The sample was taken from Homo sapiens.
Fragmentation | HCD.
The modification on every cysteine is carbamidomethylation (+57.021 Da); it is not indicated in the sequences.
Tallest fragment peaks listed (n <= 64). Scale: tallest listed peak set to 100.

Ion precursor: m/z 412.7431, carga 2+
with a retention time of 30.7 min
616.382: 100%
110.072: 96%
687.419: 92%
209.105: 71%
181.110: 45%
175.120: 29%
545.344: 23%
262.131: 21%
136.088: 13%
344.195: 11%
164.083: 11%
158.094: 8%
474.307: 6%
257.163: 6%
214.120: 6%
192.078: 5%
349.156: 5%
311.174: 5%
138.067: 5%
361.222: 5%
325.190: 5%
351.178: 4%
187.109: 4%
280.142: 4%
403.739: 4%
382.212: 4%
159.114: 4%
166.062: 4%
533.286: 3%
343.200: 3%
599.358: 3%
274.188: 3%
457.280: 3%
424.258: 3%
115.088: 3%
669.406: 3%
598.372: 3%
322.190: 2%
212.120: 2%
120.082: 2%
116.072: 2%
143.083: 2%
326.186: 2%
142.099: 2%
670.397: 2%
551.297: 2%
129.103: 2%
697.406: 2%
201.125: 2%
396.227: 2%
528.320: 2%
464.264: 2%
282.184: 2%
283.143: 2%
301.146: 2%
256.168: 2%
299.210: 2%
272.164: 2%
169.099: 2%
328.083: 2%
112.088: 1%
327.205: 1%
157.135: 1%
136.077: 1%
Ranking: {"HAAALSVR": 0.99}
Molecular formula: C35H61N13O10 | Mass error: +6.3 ppm | Bond coverage: 7 of 7 | Protein match: Splicing factor, proline- and glutamine-rich (SFPQ, P23246) | Taxon: Homo sapiens | Measured neutral mass: 823.472 Da | Order not shown by the fragments: none
Peak annotations:
175.120 y1
274.188 y2
361.222 y3
474.307 y4
545.344 y5
616.382 y6
687.419 y7
209.105 b2
280.142 b3
351.178 b4
464.264 b5
551.297 b6
158.094 y1-NH3
257.163 y2-NH3
344.195 y3-NH3
457.280 y4-NH3
528.320 y5-NH3
598.372 y6-H2O
599.358 y6-NH3
669.406 y7-H2O
670.397 y7-NH3
262.131 b3-H2O
533.286 b6-H2O
181.110 a2
403.739 precursor-H2O^2
115.088 int. AA-CO
143.083 int. AA
159.114 int. SV-CO
169.099 int. SV-H2O
187.109 int. SV
201.125 int. LS
214.120 int. AAA
256.168 int. AAL
272.164 int. ALS
327.205 int. AAAL
343.200 int. AALS
110.072 imm. H
112.088 imm. R-NH3